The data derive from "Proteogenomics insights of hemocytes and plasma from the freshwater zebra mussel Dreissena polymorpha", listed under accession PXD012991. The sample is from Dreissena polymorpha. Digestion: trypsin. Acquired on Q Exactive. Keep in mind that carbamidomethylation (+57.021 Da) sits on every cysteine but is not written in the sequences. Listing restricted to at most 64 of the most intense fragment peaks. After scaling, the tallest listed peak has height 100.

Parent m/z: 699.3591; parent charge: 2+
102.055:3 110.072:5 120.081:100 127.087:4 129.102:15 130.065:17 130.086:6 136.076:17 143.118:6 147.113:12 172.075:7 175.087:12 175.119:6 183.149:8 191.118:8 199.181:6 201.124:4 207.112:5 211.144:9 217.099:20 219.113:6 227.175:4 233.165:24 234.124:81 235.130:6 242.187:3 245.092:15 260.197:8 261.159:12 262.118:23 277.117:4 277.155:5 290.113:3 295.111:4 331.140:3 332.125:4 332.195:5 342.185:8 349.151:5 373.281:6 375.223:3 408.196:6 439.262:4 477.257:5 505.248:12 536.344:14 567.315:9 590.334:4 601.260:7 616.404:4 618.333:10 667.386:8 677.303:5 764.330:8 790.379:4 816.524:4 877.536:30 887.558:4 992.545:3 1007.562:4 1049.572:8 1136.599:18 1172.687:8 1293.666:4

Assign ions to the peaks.
147.113 is y1 +K, 260.197 is y2 +L, 373.281 is y3 +L, 536.344 is y4 +Y, 667.386 is y5 +M, 439.262 is y7(2+) +PL, 992.545 is y8 +D, 1049.572 is y9 +G, 1136.599 is y10 +S, 262.118 is b2 +NF, 349.151 is b3 +S, 129.102 is y1-H2O, 130.086 is y1-NH3, 242.187 is y2-H2O, 245.092 is b2-NH3, 331.140 is b3-H2O, 332.125 is b3-NH3, 234.124 is a2, 183.149 is internal PL-CO, 199.181 is internal LL-CO, 211.144 is internal PL, 227.175 is internal LL, 277.155 is internal YL, 295.111 is internal MY, 342.185 is internal PLM, 408.196 is internal LMY, 505.248 is internal PLMY, 618.333 is internal PLMYL, 120.081 is imm. F, 136.076 is imm. Y, 235.130 is a2 iso1

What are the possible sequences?
NFSGDPLMYLLK [high]

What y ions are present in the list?
y1, y2, y3, y4, y5, y7, y8, y9 and y10.

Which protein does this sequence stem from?
ELMO domain-containing protein (DPMN_175949, A0A9D4E635), residues 132 to 143.

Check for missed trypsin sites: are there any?
It has none.

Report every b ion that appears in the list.
b2 and b3.